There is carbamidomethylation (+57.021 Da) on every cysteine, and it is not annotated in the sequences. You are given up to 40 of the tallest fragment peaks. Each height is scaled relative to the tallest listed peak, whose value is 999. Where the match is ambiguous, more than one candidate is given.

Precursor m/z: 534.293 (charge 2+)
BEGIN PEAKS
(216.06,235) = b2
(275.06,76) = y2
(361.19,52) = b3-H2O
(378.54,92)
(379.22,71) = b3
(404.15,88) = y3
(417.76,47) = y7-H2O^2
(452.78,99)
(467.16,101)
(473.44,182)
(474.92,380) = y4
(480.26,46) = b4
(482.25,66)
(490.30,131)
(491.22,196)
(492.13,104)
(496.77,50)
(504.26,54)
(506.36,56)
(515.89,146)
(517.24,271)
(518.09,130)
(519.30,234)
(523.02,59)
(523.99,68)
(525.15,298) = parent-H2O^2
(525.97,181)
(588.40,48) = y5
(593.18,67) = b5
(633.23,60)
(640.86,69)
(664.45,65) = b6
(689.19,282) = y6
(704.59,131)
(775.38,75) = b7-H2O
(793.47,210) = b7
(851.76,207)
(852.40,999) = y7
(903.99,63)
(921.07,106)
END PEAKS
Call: SKYTLAEQK
Posterior probability: 99%
Mods: none
Formula: C47H78N12O16
Theoretical neutral mass: 1066.5659 Da
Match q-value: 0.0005
Protein: PTS system fructose-specific IIC component (C8U37_111113, A0A2T5IJM3)
Position in protein: 238-246
Taxon: Trichococcus patagoniensis
Precursor neutral mass: 1066.571 Da
Order not shown by the fragments: S1-K2, Q8-K9

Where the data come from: The sample is from Trichococcus patagoniensis. Recorded for this sample: strain: DSM 18806T; material: cells; treatment: growth at 30 °C; extract: French press lysate, in-gel tryptic digest; fraction: gel slice c. The protein sample was treated with trypsin for digestion. The instrument in this experiment was LTQ Orbitrap; ions were fragmented by CID. Fragment m/z values are accurate only to about 0.5.